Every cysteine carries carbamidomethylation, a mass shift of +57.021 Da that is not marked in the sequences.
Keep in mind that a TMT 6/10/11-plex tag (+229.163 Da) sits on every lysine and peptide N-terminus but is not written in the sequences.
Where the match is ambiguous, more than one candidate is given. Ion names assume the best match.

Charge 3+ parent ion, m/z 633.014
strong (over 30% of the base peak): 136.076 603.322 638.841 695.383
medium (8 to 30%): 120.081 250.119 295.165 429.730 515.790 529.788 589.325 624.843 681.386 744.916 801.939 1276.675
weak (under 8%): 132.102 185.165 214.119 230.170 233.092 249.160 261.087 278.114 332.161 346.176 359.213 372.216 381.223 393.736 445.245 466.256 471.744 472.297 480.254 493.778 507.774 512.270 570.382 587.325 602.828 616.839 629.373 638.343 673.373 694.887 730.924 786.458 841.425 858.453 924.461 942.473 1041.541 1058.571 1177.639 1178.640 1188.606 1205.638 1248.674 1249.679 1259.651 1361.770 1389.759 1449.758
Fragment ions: 132.102 y1 +I, 295.165 y2 +Y, 359.213 b1 +E, 472.297 b2 +L, 587.325 b3 +D, 372.216 b4 2+ +R, 858.453 b5 +D, 429.730 b5 2+, 480.254 b6 2+ +T, 1058.571 b7 +V, 529.788 b7 2+, 1205.638 b8 +F, 603.322 b8 2+, 1276.675 b9 +A, 638.841 b9 2+, 1389.759 b10 +L, 695.383 b10 2+, 744.916 b11 2+ +V, 801.939 b12 2+ +N, 841.425 b5-NH3, 942.473 b6-NH3, 471.744 b6-NH3 2+, 1041.541 b7-NH3, 1188.606 b8-NH3, 1259.651 b9-NH3, 1177.639 a8, 1248.674 a9, 1361.770 a10, 214.119 internal VN, 250.119 internal NY-CO, 278.114 internal NY, 120.081 immonium F, 136.076 immonium Y, 230.170 intact tag, 1178.640 a8 iso1, 1249.679 a9 iso1
First choice: ELDRDTVFALVNYI - 99%
Formula: C84[13C]4H138N19[15N]O26
Source protein: Alpha-1-antitrypsin (SERPINA1, P01009)
Location: 199-212
Specificity: one end was not made by the enzyme
Order not fixed by the main ion series: none

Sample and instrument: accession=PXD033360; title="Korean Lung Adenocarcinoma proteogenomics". Sample source (organism): Homo sapiens. Sample conditions: material: lung tissue; clinical group: never-smoker lung adenocarcinoma without EGFR or ALK alteration; extract: tryptic peptides, high-pH reversed-phase fraction, global proteome; fraction: 21. For digestion, trypsin was used. These are HCD spectra acquired on Q Exactive.